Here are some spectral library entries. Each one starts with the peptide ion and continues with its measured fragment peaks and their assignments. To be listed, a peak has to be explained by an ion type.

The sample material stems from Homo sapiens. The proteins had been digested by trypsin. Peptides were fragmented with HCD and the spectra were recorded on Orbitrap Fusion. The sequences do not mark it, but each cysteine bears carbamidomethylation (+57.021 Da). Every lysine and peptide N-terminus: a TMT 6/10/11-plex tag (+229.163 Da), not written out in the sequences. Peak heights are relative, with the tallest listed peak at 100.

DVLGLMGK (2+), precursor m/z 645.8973
	230.170 (100) "whole tag"
	345.197 (67) "b1"
	376.276 (95) "y1"
	416.270 (25) "a2"
	433.297 (45) "y2"
	444.265 (58) "b2"
	557.350 (51) "b3"
	564.338 (50) "y3"
	614.373 (39) "b4"
	677.423 (19) "y4"
	727.456 (41) "b5"
	734.444 (92) "y5"
	847.528 (63) "y6"
	858.498 (27) "b6"
	946.598 (42) "y7"
ID confidence: 99%